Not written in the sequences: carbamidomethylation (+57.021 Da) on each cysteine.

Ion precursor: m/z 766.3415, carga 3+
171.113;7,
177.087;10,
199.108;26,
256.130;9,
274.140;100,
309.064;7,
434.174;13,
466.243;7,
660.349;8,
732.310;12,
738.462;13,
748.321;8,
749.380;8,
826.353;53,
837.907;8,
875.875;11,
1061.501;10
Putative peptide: RPPDAGGCLHADTDMGVLCPTG (confidence 0.90)
Modifications: only the fixed ones; Molecular formula: C93H149N29O33S3; Backbone bonds with an ion: 8 of 21; Measured neutral mass: 2296.003 Da; Order not shown by the fragments: R1-D4, A5-H10, A11-D14, M15-G16, T21-G22
Fragment ions:
171.11 → internal PT-CO
177.09 → y2
199.11 → internal PT
256.13 → y3-H2O
274.14 → y3
434.17 → y4
466.24 → b4
732.31 → b14++
826.35 → b16++
875.88 → b17++
1061.50 → b10

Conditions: Proteolysis was carried out with trypsin. Mass spectrometer: Q Exactive Plus.